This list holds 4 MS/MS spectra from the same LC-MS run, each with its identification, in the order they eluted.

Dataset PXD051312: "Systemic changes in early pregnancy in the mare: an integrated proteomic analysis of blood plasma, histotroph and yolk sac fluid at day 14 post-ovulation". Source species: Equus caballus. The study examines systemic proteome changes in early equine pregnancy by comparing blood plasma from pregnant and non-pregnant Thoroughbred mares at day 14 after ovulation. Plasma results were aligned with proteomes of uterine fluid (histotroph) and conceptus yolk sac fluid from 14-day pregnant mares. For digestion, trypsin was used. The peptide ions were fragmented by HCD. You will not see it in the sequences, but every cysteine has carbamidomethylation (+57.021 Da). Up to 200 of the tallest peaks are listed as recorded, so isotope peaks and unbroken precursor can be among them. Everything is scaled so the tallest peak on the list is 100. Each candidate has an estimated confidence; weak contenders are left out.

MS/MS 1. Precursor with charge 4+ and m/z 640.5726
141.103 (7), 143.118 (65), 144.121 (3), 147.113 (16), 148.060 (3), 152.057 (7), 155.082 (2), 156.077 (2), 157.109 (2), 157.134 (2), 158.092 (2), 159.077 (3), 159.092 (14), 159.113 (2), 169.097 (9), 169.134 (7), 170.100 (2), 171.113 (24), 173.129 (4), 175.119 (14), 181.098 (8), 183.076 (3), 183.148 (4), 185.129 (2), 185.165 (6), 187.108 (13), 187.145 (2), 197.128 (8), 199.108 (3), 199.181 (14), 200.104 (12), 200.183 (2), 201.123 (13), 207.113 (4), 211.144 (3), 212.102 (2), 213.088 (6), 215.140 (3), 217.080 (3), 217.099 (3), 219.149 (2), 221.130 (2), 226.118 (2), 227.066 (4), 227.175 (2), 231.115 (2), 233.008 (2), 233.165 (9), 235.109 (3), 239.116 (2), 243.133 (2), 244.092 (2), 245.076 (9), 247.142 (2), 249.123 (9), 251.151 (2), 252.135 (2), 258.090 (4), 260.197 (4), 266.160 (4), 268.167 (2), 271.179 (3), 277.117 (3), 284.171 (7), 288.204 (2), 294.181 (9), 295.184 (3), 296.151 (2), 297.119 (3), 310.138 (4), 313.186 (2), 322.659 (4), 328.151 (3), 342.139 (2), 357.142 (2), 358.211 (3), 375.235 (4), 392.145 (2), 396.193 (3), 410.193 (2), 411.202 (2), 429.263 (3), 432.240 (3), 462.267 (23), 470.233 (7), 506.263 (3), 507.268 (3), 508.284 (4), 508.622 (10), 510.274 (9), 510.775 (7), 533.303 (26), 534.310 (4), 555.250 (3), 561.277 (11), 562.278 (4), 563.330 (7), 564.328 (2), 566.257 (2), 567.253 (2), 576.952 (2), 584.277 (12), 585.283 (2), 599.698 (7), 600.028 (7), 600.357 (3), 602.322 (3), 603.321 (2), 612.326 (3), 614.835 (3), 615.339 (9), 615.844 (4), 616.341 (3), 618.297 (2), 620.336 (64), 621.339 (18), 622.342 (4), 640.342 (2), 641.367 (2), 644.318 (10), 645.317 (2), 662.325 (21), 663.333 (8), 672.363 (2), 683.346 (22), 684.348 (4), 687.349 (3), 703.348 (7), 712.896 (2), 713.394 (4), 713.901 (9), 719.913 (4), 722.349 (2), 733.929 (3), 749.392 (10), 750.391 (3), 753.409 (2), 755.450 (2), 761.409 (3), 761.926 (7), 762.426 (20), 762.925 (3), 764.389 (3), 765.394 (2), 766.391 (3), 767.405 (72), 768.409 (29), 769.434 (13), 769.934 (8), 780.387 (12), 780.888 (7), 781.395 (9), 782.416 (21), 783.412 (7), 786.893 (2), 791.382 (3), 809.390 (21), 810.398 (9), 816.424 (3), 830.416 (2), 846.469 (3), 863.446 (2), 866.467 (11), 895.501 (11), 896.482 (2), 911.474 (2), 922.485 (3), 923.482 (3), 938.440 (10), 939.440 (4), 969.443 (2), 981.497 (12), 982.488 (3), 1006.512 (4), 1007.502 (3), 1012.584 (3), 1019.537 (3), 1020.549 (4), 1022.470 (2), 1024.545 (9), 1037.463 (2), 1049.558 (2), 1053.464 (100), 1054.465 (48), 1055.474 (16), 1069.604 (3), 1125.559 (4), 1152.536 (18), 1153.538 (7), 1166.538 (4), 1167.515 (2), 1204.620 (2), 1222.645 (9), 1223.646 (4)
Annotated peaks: 147.113 -> y1; 284.171 -> y2; 207.113 -> y3(2+); 470.233 -> y4; 584.277 -> y5; 683.346 -> y6; 782.416 -> y7; 895.501 -> y8; 1024.545 -> y9; 1222.645 -> y11; 171.113 -> b2; 266.160 -> y2-18; 396.193 -> y3-17; 567.253 -> y5-17; 143.118 -> a2; 310.138 -> internal PTE-18; 313.186 -> internal IAQ; 328.151 -> internal PTE; 159.092 -> imm(W); 144.121 -> a2 iso1; 585.283 -> y5 iso1; 684.348 -> y6 iso1; 1223.646 -> y11 iso1
Proposed sequence: GIAQILHPCWCPTELVVNGEHK as its M+1 isotope (99%)
Calculated monoisotopic mass: 2557.2570 Da | Protein match: Dihydrodiol dehydrogenase (DHDH, F7C081) | Residues: 230-251 | Organism: Equus caballus

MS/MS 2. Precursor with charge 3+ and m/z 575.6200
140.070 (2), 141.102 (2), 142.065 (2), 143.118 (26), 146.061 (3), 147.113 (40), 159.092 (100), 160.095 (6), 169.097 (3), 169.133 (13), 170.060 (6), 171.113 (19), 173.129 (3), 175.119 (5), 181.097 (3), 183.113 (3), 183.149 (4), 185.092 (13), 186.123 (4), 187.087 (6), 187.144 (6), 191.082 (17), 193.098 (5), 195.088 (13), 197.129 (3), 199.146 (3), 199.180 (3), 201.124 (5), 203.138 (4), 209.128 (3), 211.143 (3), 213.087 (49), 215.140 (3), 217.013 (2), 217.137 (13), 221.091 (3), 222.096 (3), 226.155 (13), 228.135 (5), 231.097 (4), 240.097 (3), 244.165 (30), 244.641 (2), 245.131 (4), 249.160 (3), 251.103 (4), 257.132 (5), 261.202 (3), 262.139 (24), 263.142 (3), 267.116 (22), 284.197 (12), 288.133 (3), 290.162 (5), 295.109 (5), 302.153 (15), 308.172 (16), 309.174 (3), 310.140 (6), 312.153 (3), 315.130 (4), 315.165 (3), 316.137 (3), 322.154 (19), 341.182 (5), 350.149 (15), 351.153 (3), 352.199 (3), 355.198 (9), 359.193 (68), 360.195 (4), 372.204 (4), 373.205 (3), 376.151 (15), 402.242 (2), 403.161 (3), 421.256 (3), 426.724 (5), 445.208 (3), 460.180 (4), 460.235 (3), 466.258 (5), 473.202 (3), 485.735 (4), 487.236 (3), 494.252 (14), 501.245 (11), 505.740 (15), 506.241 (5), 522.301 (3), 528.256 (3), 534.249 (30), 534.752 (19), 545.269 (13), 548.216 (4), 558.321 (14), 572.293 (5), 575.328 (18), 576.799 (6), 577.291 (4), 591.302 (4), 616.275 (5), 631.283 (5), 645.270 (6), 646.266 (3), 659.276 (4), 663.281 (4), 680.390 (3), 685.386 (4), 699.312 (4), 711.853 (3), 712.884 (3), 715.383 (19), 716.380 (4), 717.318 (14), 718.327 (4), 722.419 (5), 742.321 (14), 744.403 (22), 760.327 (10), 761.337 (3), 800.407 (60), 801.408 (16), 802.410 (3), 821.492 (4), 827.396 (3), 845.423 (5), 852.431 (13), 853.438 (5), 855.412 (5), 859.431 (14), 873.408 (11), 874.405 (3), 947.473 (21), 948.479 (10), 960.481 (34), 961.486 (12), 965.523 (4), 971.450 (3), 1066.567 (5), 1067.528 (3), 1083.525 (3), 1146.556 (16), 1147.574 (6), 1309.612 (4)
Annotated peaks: 147.113 -> y1; 244.165 -> y2; 558.321 -> y5; 744.403 -> y6; 859.431 -> y7; 960.481 -> y8; 1146.556 -> y9; 1309.612 -> y10; 171.113 -> b2; 284.197 -> b3; 226.155 -> y2-18; 355.198 -> y3-18; 143.118 -> a2; 302.153 -> internal GLM; 315.165 -> internal GKE; 372.204 -> internal WGK; 403.161 -> internal WTD; 460.180 -> internal TDWG; 501.245 -> internal WGKE; 159.092 -> imm(W); 160.095 -> imm(W) iso1; 961.486 -> y8 iso1
Proposed sequence: LGLMYWTDWGKEPK as its M+1 isotope (90%)
Calculated monoisotopic mass: 1722.8440 Da | Protein match: Low-density lipoprotein receptor-related protein 2 (LRP2, F6ZGI6) | Residues: 4202-4215 | Organism: Equus caballus

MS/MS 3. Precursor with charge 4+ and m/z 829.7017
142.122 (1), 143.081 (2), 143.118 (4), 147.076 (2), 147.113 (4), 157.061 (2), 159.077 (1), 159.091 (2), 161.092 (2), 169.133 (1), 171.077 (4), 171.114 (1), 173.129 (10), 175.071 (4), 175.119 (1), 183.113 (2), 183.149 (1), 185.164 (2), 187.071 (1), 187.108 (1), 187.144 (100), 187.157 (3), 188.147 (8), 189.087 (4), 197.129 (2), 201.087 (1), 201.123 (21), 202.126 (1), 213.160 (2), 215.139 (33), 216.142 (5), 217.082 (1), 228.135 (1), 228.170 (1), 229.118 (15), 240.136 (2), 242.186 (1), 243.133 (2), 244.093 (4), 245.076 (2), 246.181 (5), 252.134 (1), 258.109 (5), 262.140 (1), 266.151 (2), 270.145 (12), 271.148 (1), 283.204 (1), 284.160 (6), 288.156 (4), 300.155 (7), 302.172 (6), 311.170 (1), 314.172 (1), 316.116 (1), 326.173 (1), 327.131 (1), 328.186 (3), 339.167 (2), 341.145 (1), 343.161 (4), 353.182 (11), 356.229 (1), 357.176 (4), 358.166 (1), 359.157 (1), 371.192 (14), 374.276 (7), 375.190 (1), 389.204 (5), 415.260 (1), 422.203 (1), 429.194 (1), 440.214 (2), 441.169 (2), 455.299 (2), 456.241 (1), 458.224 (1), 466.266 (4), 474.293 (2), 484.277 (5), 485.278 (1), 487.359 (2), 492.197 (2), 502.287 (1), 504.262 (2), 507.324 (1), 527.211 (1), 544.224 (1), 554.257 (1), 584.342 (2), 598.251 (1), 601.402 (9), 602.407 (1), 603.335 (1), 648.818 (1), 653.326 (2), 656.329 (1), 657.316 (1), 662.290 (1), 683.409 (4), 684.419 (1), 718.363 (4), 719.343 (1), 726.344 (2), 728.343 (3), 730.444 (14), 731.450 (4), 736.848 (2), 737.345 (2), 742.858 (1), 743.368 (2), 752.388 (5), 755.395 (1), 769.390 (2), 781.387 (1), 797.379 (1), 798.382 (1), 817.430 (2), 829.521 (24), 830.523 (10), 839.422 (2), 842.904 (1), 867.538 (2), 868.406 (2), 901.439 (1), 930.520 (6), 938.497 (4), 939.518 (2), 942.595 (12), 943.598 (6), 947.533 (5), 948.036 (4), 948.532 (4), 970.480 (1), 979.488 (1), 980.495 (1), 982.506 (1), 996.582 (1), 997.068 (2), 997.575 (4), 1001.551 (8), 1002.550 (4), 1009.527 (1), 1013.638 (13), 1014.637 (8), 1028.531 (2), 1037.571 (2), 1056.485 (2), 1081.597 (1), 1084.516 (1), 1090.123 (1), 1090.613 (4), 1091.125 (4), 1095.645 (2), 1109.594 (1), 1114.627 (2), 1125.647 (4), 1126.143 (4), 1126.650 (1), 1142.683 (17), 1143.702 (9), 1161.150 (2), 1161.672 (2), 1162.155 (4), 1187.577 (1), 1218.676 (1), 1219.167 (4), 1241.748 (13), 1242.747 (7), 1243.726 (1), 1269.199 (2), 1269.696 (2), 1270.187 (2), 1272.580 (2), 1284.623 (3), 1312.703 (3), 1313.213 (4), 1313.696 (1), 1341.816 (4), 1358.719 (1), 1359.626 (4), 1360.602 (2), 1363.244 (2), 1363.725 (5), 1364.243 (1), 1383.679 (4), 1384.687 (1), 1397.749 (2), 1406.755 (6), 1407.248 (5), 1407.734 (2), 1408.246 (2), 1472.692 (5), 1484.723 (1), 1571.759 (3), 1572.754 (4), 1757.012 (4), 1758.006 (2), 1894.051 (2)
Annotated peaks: 147.113 -> y1; 246.181 -> y2; 374.276 -> y3; 487.359 -> y4; 601.402 -> y5; 730.444 -> y6; 415.260 -> y7(2+); 942.595 -> y8; 1013.638 -> y9; 507.324 -> y9(2+); 1142.683 -> y10; 1241.748 -> y11; 1757.012 -> y16; 1894.051 -> y17; 947.533 -> y17(2+); 997.068 -> y18(2+); 1090.123 -> y20(2+); 1125.647 -> y21(2+); 1161.150 -> y22(2+); 1218.676 -> y23(2+); 1269.199 -> y24(2+); 1312.703 -> y25(2+); 1363.244 -> y26(2+); 1406.755 -> y27(2+); 215.139 -> b2; 302.172 -> b3; 389.204 -> b4; 502.287 -> b5; 228.170 -> y2-18; 1081.597 -> y20-17(2+); 1397.749 -> y27-18(2+); 197.129 -> b2-18; 284.160 -> b3-18; 371.192 -> b4-18; 484.277 -> b5-18; 187.144 -> a2; 474.293 -> a5; 143.081 -> internal AA; 147.076 -> internal SS-28; 157.061 -> internal SS-18; 159.077 -> internal AS; 161.092 -> internal ST-28; 171.077 -> internal ST-18; 173.129 -> internal LS-28; 175.071 -> internal SS; 183.113 -> internal LS-18; 185.164 -> internal LV-28; 187.071 -> internal DA; 187.108 -> internal SV; 189.087 -> internal ST; 201.087 -> internal EA; 201.123 -> internal LS; 213.160 -> internal LV; 217.082 -> internal TD; 228.135 -> internal NL; 229.118 -> internal DL; 242.186 -> internal LK; 244.093 -> internal EN; 258.109 -> internal DAA; 270.145 -> internal LSS-18; 288.156 -> internal LSS; 300.155 -> internal VEA; 314.172 -> internal EAI; 328.186 -> internal DLV; 339.167 -> internal ENL-18; 343.161 -> internal VEN; 356.229 -> internal NLK; 357.176 -> internal ENL; 359.157 -> internal TDAA; 375.190 -> internal SSIS; 441.169 -> internal HSTD; 455.299 -> internal NLKV; 188.147 -> a2 iso1; 202.126 -> internal LS iso1; 216.142 -> b2 iso1; 271.148 -> internal LSS-18 iso1; 485.278 -> b5-18 iso1; 602.407 -> y5 iso1; 731.450 -> y6 iso1; 943.598 -> y8 iso1; 948.036 -> y17(2+) iso1; 948.532 -> y17(2+) iso2; 997.575 -> y18(2+) iso1; 1014.637 -> y9 iso1; 1126.143 -> y21(2+) iso1; 1126.650 -> y21(2+) iso2; 1242.747 -> y11 iso1; 1269.696 -> y24(2+) iso1; 1270.187 -> y24(2+) iso2; 1313.213 -> y25(2+) iso1; 1407.248 -> y27(2+) iso1; 1758.006 -> y16 iso1
Proposed sequence: TLSSISTSTDAASVVHSTDLVVEAIVENLKVK as its M+2 isotope (99%)
Calculated monoisotopic mass: 3312.7664 Da

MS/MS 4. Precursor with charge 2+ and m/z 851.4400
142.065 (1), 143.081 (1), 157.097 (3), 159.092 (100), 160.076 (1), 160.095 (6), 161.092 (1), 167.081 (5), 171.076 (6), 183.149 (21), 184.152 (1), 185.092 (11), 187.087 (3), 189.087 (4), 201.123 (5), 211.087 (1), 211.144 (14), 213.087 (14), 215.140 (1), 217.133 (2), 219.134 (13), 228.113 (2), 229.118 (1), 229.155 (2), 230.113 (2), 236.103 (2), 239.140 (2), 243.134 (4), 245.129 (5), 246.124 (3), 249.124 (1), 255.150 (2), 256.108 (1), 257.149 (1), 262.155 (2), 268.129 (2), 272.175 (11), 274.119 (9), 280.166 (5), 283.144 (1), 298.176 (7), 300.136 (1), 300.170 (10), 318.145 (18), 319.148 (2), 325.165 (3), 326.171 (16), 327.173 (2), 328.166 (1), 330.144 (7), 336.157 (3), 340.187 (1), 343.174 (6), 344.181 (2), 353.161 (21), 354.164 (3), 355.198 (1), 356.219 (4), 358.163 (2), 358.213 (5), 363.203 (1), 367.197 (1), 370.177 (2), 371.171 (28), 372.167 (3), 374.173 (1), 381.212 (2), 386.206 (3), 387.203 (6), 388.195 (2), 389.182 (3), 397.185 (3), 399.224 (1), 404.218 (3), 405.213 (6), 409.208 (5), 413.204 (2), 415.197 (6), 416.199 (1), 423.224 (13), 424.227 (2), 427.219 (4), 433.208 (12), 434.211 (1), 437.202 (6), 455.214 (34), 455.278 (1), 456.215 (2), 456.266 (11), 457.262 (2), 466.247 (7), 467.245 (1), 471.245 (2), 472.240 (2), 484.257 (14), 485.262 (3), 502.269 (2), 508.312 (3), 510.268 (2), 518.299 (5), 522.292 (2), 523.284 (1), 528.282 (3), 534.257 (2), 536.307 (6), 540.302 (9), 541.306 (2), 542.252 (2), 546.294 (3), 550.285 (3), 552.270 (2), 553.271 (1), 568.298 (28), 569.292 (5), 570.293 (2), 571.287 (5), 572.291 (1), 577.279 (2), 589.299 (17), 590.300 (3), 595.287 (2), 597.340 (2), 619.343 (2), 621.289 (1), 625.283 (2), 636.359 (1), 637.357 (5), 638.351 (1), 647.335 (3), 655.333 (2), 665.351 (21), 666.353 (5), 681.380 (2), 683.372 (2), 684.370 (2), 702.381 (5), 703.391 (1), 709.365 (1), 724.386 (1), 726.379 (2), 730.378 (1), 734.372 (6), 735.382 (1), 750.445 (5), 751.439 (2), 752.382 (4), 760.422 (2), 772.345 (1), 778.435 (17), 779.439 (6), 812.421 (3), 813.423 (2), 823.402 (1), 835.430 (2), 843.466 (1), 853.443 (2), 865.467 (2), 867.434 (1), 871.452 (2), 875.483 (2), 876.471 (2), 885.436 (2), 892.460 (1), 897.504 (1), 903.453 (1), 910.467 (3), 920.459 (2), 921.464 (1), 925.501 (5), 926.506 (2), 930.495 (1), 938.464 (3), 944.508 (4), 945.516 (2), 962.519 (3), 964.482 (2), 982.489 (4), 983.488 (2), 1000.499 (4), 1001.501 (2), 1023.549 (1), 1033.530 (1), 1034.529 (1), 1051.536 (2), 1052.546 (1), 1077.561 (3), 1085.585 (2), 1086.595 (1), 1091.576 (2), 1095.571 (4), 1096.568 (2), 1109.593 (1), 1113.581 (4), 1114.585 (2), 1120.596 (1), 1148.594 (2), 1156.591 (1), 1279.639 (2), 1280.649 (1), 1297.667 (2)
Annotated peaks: 219.134 -> y2; 405.213 -> y3; 589.299 -> y5; 702.381 -> y6; 944.508 -> y8; 1156.591 -> y10; 189.087 -> b2; 336.157 -> b3; 433.208 -> b4; 546.294 -> b5; 871.452 -> b8; 1000.499 -> b9; 1113.581 -> b10; 1297.667 -> b12; 201.123 -> y2-18; 387.203 -> y3-18; 571.287 -> y5-18; 171.076 -> b2-18; 318.145 -> b3-18; 415.197 -> b4-18; 528.282 -> b5-18; 853.443 -> b8-18; 982.489 -> b9-18; 1095.571 -> b10-18; 161.092 -> a2; 518.299 -> a5; 843.466 -> a8; 1085.585 -> a10; 280.166 -> internal LPS-18; 298.176 -> internal LPS; 326.171 -> internal LPD; 340.187 -> internal ELP; 353.161 -> internal PSW-18; 356.219 -> internal LEL; 358.163 -> internal DLE; 358.213 -> internal FPL; 371.171 -> internal PSW; 423.224 -> internal PLPD; 427.219 -> internal ELPS; 455.214 -> internal PDLE; 471.245 -> internal DLEL; 484.257 -> internal LPSW; 536.307 -> internal PLPDL; 568.298 -> internal PDLEL; 665.351 -> internal PLPDLE; 159.092 -> imm(W); 160.095 -> imm(W) iso1; 319.148 -> b3-18 iso1; 327.173 -> internal LPD iso1; 354.164 -> internal PSW-18 iso1; 416.199 -> b4-18 iso1; 424.227 -> internal PLPD iso1; 434.211 -> b4 iso1; 456.215 -> internal PDLE iso1; 485.262 -> internal LPSW iso1; 572.291 -> y5-18 iso1; 590.300 -> y5 iso1; 666.353 -> internal PLPDLE iso1; 703.391 -> y6 iso1; 945.516 -> y8 iso1; 983.488 -> b9-18 iso1; 1001.501 -> b9 iso1; 1086.595 -> a10 iso1; 1096.568 -> b10-18 iso1; 1114.585 -> b10 iso1
Proposed sequence: STFPLPDLELPSWLS (99%)
Calculated monoisotopic mass: 1700.8661 Da | Error: -0.4 ppm | Protein match: GM2 activator protein (GM2A, Q3S4D6) | Residues: 150-164 | Organism: Equus caballus | Termini: one end was not made by the enzyme